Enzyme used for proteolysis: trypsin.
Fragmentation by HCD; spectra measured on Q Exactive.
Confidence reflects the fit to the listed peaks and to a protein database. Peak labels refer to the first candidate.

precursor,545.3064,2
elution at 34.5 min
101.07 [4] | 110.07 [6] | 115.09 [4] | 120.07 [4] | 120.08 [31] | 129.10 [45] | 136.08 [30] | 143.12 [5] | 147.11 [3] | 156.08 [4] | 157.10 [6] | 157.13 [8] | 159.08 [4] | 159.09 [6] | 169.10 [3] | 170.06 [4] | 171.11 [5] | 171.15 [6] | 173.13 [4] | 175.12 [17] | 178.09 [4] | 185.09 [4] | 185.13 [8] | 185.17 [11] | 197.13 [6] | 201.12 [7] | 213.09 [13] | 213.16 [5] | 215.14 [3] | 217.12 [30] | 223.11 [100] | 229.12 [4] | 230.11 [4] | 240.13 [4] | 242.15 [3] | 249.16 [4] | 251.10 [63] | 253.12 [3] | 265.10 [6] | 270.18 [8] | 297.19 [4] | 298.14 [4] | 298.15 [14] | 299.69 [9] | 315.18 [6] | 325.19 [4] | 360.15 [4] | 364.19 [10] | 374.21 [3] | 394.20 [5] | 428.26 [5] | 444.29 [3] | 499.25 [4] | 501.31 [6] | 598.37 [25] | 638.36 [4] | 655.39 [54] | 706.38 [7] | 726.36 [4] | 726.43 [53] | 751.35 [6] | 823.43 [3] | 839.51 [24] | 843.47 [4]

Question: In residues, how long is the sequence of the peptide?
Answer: A total of 11 residues.

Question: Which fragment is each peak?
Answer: 175.12 [y(1)] | 444.29 [y(4)] | 501.31 [y(5)] | 598.37 [y(6)] | 299.69 [y(6)^2] | 655.39 [y(7)] | 726.43 [y(8)] | 839.51 [y(9)] | 251.10 [b(2)] | 364.19 [b(3)] | 638.36 [y(7)-NH3] | 223.11 [a(2)] | 143.12 [int(GL-CO)] | 157.13 [int(LA-CO)] | 171.11 [int(GL)] | 185.13 [int(LA)] | 185.17 [int(LV-CO)] | 213.16 [int(LV)] | 242.15 [int(LAG)] | 270.18 [int(GLV)] | 325.19 [int(PGGL)] | 136.08 [imm. Y]

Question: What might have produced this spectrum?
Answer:
- SYLAGPGGLVR [0.99]

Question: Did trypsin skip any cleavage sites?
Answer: No site was missed.

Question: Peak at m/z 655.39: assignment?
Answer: The ion y(7) gives the peak at m/z 655.39; it corresponds to the last 7 residues (GPGGLVR), charge 1+.